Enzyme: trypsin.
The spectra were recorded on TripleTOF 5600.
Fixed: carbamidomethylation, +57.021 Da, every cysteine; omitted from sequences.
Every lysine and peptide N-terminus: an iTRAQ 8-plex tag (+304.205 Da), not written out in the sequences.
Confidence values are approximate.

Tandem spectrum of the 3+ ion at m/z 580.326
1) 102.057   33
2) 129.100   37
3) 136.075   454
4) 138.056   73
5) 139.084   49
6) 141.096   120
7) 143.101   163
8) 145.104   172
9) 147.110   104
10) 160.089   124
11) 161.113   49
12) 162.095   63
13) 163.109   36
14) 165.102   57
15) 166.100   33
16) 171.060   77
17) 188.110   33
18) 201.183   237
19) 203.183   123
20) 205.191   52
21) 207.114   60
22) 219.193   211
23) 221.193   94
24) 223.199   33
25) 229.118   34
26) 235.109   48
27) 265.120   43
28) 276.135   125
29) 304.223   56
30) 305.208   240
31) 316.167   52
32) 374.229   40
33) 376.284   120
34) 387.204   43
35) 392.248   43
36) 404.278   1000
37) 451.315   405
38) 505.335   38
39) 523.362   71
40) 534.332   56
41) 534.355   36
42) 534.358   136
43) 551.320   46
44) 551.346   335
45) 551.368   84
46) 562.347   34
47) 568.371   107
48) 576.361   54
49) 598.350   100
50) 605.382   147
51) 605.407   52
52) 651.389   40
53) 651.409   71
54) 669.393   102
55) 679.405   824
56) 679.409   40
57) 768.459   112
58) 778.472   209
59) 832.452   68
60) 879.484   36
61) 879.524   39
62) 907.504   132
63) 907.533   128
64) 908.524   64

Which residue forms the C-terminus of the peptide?
K (lysine).

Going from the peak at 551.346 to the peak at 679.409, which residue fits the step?
Peak-to-peak difference 128.063; matches glutamine (Q), residue mass 128.059.

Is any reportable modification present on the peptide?
Yes, it has oxidation on M8.

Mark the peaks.
451.315 = y1, 598.350 = y2, 669.393 = y3, 832.452 = y4, 404.278 = b1, 551.346 = b2, 679.409 = b3, 778.472 = b4, 907.504 = b5, 534.355 = y2-CH4SO, 376.284 = a1, 651.409 = a3, 879.524 = a5, 136.075 = imm(Y), 305.208 = intact tag

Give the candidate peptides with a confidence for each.
1) VFQVEYAM(ox)K (0.99)

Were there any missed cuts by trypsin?
Zero.

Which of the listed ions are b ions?
b1, b2, b3, b4 and b5.

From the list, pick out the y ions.
y1, y2, y3 and y4.